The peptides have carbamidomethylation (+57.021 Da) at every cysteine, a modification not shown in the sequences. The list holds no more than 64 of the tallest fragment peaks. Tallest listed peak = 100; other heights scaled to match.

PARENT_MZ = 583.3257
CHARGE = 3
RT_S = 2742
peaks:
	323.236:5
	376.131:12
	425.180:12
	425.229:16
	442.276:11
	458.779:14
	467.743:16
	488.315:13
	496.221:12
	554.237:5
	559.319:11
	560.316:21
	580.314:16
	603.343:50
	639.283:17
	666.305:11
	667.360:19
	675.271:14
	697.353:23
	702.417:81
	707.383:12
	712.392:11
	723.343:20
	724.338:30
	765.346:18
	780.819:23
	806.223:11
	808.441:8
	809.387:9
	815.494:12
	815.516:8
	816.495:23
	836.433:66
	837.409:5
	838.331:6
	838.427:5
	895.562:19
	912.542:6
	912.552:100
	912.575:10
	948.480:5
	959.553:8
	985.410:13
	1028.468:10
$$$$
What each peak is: 488.315: y4 | 603.343: y5 +D | 702.417: y6 +V | 815.494: y7 +I | 912.552: y8 +P | 425.180: b4 | 496.221: b5 +A | 723.343: b8 +GLG | 836.433: b9 +L
Leading candidate: THEGAGLGLPIVDLLSR (very high)
Error: -4.3 ppm
Intensity explained: 45%
Backbone bonds with an ion: 8 of 16
Stretches of unproven order: T1-G4, G6-G8, L14-R17

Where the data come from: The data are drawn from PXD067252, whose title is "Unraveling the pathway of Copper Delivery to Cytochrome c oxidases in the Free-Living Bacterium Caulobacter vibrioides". The specimen is from Caulobacter vibrioides NA1000. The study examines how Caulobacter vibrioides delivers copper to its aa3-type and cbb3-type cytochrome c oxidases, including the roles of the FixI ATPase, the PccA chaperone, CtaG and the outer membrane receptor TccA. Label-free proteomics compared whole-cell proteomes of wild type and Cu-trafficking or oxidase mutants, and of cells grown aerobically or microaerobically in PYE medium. The sample: strain: NA1000; material: whole cells. Digestion was done with trypsin. Instrument | timsTOF Pro.